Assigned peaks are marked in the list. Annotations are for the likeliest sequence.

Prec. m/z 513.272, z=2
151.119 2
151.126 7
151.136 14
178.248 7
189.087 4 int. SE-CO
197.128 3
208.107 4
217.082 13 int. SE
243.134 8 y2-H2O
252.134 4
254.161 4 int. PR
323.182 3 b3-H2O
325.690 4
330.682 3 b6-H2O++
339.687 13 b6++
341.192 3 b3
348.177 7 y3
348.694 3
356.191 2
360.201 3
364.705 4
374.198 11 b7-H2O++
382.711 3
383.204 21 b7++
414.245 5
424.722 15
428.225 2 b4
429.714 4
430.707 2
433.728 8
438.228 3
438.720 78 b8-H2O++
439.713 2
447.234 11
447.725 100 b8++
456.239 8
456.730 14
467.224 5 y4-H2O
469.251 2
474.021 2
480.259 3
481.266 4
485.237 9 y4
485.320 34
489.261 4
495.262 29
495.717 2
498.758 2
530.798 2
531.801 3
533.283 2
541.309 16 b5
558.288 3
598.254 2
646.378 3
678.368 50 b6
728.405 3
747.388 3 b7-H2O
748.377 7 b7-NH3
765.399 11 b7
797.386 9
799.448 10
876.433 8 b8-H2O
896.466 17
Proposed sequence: SPRSLHSEL
Reliability: very high
Mods: none
Elemental formula: C43H72N14O15
Monoisotopic mass: 1024.5302 Da
Explained intensity: 59%
Order not shown by the fragments: S1-R3

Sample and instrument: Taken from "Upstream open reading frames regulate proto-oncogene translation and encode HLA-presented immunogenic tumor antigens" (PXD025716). Species of origin: Homo sapiens. Sample conditions: material: CD34-enriched hematopoietic progenitor cells from mobilized blood; clinical group: benign (no hematological malignancy); extract: HLA class I peptides (W6/32 immunoaffinity); method: nano-LC-MS/MS, Orbitrap Fusion Lumos, CID, positive. The experiment did not involve protease digestion of the sample. Which fragmentation method? CID.